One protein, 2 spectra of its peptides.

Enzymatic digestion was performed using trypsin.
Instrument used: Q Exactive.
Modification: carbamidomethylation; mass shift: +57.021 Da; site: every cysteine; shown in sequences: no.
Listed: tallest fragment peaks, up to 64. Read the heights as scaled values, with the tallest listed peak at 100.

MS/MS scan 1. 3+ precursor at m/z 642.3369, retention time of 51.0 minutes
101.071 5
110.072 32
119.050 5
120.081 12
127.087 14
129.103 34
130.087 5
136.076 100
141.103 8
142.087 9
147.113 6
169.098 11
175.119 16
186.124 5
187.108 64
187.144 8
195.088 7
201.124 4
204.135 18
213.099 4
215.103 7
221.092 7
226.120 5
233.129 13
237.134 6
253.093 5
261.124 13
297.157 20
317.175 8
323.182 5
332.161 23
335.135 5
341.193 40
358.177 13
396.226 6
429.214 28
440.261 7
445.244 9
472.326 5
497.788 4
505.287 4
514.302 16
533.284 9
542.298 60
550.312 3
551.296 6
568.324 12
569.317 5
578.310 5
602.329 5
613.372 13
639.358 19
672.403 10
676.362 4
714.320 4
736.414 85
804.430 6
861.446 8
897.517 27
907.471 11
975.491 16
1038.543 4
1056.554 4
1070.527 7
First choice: DVPPYALVYGNPAQVHGK
Confidence in the match: 0.99
Peaks accounted for: 101.07: immonium Q, 110.07: immonium H, 129.10: y1-H2O, 130.09: y1-NH3, 136.08: immonium Y, 141.10: internal PA-CO, 147.11: y1, 169.10: internal PA, 186.12: y2-H2O, 187.11: a2, 195.09: internal HG, 204.14: y2, 215.10: b2, 221.09: internal YG, 233.13: internal PY-CO, 237.13: internal VH, 261.12: internal PY, 297.16: internal PAQ, 323.18: y3-H2O, 332.16: internal PYA, 335.14: internal YGN, 341.19: y3, 358.18: internal PPY, 396.23: internal PAQV, 429.21: internal PPYA, 440.26: y4, 445.24: internal PYAL, 533.28: internal PAQVH, 542.30: internal PPYAL, 551.30: y5-NH3, 568.32: y5, 639.36: y6, 736.41: y7, 861.45: b16²⁺, 907.47: y9, 1070.53: y10
Further peaks fit a co-eluting peptide: LKDAYGAHVTVITM[Oxidation]GPPQAEAILR/4 at m/z 642.60, with 175.12: y1, 472.33: y4, 672.40: y6, 897.52: y8, 1056.55: b10

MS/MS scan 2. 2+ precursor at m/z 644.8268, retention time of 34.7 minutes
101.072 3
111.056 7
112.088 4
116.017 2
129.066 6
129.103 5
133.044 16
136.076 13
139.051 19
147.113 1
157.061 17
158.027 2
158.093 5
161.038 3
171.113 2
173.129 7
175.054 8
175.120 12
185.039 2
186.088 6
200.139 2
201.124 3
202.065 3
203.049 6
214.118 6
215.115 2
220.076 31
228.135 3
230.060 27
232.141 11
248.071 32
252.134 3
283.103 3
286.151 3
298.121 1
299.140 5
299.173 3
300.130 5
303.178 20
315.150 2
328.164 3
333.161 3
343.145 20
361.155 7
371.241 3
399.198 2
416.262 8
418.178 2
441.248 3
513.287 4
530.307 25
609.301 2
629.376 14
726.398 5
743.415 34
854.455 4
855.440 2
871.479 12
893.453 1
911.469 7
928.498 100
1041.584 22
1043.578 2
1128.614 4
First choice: CSIGQNVNIAGR
Confidence in the match: 0.99
Peaks accounted for: 101.07: immonium Q, 112.09: immonium R-NH3, 129.07: internal AG, 133.04: a1, 158.09: y1-NH3, 171.11: internal IG, 173.13: internal SI-CO, 175.12: y1, 186.09: internal GQ, 200.14: internal NI-CO, 201.12: internal SI, 214.12: internal NV, 215.12: y2-NH3, 220.08: a2, 228.14: internal NI, 230.06: b2-H2O, 232.14: y2, 248.07: b2, 286.15: y3-NH3, 299.17: internal IGQ, 300.13: internal GQN, 303.18: y3, 328.16: internal NVN, 333.16: a3, 343.15: b3-H2O, 361.16: b3, 399.20: internal GQNV, 416.26: y4, 418.18: b4, 441.25: internal NVNI, 530.31: y5, 629.38: y6, 726.40: y7-NH3, 743.42: y7, 854.46: y8-NH3, 871.48: y8, 911.47: y9-NH3, 928.50: y9, 1041.58: y10, 1128.61: y11

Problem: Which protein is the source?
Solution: N-acetyltransferase (wbpD, A0A0B7GTW9, Treponema phagedenis).

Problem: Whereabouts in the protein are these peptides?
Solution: CSIGQNVNIAGR (40-51), DVPPYALVYGNPAQVHGK (138-155).

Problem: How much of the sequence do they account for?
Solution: Coverage 18% (30/163 residues).